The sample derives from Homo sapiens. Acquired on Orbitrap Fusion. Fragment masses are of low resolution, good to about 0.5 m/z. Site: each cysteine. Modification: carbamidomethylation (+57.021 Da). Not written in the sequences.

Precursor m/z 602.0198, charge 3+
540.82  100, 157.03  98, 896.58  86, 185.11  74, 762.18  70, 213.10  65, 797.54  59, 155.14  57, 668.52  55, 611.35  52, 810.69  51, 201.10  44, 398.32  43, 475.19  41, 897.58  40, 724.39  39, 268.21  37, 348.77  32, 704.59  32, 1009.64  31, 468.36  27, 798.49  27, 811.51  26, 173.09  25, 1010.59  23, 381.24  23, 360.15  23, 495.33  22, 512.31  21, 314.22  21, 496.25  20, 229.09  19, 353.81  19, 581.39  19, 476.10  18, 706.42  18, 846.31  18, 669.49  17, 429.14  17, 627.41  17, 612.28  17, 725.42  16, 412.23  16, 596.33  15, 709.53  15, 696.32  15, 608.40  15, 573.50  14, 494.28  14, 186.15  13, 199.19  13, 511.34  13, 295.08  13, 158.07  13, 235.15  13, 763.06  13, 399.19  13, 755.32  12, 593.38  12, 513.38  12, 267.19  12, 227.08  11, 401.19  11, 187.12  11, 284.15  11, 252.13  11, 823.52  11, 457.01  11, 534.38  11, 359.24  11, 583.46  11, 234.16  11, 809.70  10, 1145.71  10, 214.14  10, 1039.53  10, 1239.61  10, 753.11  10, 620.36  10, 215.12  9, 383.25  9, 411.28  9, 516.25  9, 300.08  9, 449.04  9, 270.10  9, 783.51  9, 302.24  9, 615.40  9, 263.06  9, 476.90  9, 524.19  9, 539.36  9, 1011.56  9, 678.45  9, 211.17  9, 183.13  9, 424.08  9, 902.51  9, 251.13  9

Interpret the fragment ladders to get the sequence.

Precursor at m/z 602.0198 and 3+, hence neutral mass 1803.038 Da.

y ions read from the C-terminal end; the starting point is water plus a proton (19.018):
y ion 155.14: +136.12 = an unread stretch
y ion 268.21: +113.07 = L/I
y ion 381.24: +113.03 = L/I
y ion 468.36: +87.12 = S
y ion 581.39: +113.03 = L/I
y ion 668.52: +87.13 = S
y ion 797.54: +129.02 = E
y ion 896.58: +99.04 = V
y ion 1009.64: +113.06 = L/I
y ion 1145.71: +136.07 = an unread stretch
MH+ - last y ion: 658.33 = an unread stretch

Sequence with mass gaps: (658.33 Da)(136.07 Da)LVESLSLL(136.12 Da). Each L may be isoleucine.

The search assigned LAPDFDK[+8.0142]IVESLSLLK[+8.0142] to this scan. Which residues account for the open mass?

658.33 Da is LAPDFD, whose residues add up to 658.296.
136.07 Da is K[+8.0142], whose residues add up to 136.109.
136.12 Da is K[+8.0142], whose residues add up to 136.109.
Calculated mass 1803.036 Da; observed 1803.038 Da.

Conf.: firm
Explained peaks: 155.14 is y1, 268.21 is y2, 381.24 is y3, 468.36 is y4, 581.39 is y5, 668.52 is y6, 797.54 is y7, 896.58 is y8, 449.04 is y8²⁺, 1009.64 is y9, 1145.71 is y10, 573.50 is y10²⁺, 704.59 is y12²⁺, 762.18 is y13²⁺, 810.69 is y14²⁺, 540.82 is y14³⁺, 185.11 is b2, 398.32 is b7²⁺, 157.03 is a2, 596.33 is parent-H2O³⁺, 669.49 is y6 13C, 798.49 is y7 13C, 897.58 is y8 13C, 1010.59 is y9 13C